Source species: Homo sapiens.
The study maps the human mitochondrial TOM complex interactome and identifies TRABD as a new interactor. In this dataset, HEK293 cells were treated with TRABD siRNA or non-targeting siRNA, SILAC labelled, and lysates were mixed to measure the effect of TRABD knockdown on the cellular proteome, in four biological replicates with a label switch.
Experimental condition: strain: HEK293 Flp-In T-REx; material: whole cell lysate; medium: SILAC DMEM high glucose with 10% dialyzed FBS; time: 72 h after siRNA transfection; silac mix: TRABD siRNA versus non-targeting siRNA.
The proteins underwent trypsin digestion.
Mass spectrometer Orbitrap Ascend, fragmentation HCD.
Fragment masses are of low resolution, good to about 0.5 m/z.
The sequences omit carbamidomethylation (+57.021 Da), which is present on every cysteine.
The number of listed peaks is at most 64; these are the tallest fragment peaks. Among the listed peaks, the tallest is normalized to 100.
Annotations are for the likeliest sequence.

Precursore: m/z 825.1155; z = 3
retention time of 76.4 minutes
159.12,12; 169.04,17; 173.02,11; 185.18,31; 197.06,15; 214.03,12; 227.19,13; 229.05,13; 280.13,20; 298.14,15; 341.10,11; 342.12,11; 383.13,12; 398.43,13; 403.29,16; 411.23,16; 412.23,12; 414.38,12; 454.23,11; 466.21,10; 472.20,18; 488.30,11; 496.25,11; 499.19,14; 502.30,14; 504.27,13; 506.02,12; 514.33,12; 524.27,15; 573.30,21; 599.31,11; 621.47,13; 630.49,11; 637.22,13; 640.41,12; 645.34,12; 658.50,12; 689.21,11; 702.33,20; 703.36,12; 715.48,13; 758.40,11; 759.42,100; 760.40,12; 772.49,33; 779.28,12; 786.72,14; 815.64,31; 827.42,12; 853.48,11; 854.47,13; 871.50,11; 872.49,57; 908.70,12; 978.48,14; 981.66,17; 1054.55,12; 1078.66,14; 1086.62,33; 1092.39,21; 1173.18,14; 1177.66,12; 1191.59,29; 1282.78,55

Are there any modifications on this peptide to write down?
Yes, it is modified: a heavy SILAC label on R23.

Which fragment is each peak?
y7 (759.42), y8 or b8 (872.49), y12 (1282.78), y10 (1086.62), y1 (185.18), b11 (1191.59), b10 (1092.39), y5 (573.30), y6 (702.33), b4 (472.20), y3 (403.29), y4 (502.30), b8-H2O or y8-H2O (854.47), immonium W (159.12), y7 isotope (760.40), b4-H2O (454.23)

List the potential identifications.
WTAISALEYGVPVTLIGEAVFAR[Label:13C(6)15N(4)] (prob. 99%)